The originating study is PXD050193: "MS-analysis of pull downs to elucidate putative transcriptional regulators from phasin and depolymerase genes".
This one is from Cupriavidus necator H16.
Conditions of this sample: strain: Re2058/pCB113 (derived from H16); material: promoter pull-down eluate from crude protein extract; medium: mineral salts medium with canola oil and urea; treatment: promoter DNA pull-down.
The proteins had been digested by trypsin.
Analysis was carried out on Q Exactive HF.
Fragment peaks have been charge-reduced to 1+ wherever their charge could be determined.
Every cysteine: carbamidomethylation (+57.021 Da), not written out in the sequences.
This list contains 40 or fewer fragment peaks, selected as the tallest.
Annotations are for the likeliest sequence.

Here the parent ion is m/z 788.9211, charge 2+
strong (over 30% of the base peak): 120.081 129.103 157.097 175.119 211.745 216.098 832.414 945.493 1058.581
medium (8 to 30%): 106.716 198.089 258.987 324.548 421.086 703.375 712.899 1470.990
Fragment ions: y1 (175.119) | y7 (703.375) | y8 (832.414) | y9 (945.493) | y10 (1058.581) | b2 (157.097) | a2 (129.103) | int NT-H2O (198.089) | int NT (216.098) | immonium F (120.081)
Likeliest peptide: GVNTFLLESVVGGER (prob. 0.90)
Molecular formula: C69H113N19O23 | Calculated mass: 1575.8257 Da | Precursor error: +1.3 ppm | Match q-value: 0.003 | Organism: Cupriavidus necator